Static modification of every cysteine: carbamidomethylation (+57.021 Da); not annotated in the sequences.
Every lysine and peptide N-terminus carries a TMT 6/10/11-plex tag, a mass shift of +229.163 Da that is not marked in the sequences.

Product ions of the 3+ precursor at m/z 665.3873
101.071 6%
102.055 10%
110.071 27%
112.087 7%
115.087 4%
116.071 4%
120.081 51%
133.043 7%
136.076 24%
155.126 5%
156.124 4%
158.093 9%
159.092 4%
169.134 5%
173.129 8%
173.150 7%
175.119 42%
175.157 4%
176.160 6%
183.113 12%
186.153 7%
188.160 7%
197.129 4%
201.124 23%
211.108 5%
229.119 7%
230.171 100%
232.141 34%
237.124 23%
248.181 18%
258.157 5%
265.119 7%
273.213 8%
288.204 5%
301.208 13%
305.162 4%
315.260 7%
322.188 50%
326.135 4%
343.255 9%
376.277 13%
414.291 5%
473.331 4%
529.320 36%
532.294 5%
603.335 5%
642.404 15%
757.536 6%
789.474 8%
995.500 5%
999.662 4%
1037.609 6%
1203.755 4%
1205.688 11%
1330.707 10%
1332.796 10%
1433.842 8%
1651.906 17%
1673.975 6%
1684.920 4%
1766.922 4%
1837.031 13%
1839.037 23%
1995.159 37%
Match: AIDIFPVTNKDFR (firm, 99%)
Modifications: only the fixed ones
Molecular formula: C87[13C]8H150N20[15N]2O24
Error: -0.1 ppm
Bonds covered: 7 of 12
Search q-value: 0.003
Protein match: Inactive C-alpha-formylglycine-generating enzyme 2 (SUMF2, Q8NBJ7)
Residues: 63-75
Peptide ends: one end was not made by the enzyme
Peak annotations:
101.071 6% unknown
102.055 10% unknown
110.071 27% unknown
112.087 7% R-NH3 immonium
115.087 4% unknown
116.071 4% unknown
120.081 51% F immonium
133.043 7% unknown
136.076 24% unknown
155.126 5% unknown
156.124 4% unknown
158.093 9% y1-NH3
159.092 4% unknown
169.134 5% unknown
173.129 8% unknown
173.150 7% unknown
175.119 42% y1
175.157 4% unknown
176.160 6% unknown
183.113 12% unknown
186.153 7% unknown
188.160 7% unknown
197.129 4% unknown
201.124 23% unknown
211.108 5% unknown
229.119 7% unknown
230.171 100% whole tag
232.141 34% unknown
237.124 23% unknown
248.181 18% unknown
258.157 5% unknown
265.119 7% unknown
273.213 8% a1
288.204 5% unknown
301.208 13% b1
305.162 4% y2-NH3
315.260 7% unknown
322.188 50% y2
326.135 4% unknown
343.255 9% unknown
376.277 13% unknown
414.291 5% b2
473.331 4% unknown
529.320 36% b3
532.294 5% unknown
603.335 5% unknown
642.404 15% b4
757.536 6% unknown
789.474 8% b5
995.500 5% unknown
999.662 4% unknown
1037.609 6% unknown
1203.755 4% unknown
1205.688 11% y8
1330.707 10% unknown
1332.796 10% unknown
1433.842 8% unknown
1651.906 17% unknown
1673.975 6% unknown
1684.920 4% unknown
1766.922 4% unknown
1837.031 13% unknown
1839.037 23% unknown
1995.159 37% unknown

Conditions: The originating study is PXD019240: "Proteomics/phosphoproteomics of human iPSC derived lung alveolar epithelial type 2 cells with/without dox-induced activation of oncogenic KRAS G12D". Species of origin: Homo sapiens. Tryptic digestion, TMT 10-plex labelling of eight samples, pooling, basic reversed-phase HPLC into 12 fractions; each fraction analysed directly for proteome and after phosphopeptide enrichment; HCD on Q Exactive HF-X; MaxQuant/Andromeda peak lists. The sample: strain: iPSC line with NKX2-1 GFP and SFTPC tdTomato reporters; material: iPSC-derived alveolar epithelial type 2 cells; genotype: doxycycline-inducible KRAS G12D in AAVS1; extract: whole proteome; tmt mix: doxycycline vs vehicle. Protein cleavage by trypsin. Spectra were acquired on Q Exactive HF-X. Fragment m/z values are singly charged equivalents where a charge could be assigned, and as recorded otherwise.